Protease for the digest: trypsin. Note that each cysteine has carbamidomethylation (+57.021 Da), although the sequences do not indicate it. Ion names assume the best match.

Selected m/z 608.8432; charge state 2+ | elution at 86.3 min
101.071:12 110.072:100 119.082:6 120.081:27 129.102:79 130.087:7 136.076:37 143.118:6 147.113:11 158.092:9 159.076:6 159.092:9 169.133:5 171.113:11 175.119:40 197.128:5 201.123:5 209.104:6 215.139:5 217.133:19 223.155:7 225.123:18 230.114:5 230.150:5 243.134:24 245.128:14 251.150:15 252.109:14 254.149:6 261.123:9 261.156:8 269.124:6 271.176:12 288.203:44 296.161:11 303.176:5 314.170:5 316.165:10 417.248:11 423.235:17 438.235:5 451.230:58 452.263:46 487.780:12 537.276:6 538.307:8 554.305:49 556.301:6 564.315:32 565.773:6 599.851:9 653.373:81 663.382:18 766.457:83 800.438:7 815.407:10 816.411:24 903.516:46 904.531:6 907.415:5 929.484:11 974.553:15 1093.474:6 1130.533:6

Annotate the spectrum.
175.119,y1
288.203,y2
417.248,y3
554.305,y4
653.373,y5
766.457,y6
903.516,y7
452.263,y7^2
974.553,y8
487.780,y8^2
538.307,y9^2
243.134,b2
314.170,b3
451.230,b4
564.315,b5
663.382,b6
800.438,b7
929.484,b8
158.092,y1-NH3
271.176,y2-NH3
537.276,y4-NH3
225.123,b2-H2O
296.161,b3-H2O
215.139,a2
423.235,a4
209.104,internal AH
223.155,internal HL-CO
251.150,internal HL
110.072,immonium H

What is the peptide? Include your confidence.
#1 [Formyl]-ITAHLVHELR - strong

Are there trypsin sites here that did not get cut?
Zero.

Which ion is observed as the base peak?
The ion observed at m/z 110.072 is immonium H. It represents the immonium ion of histidine.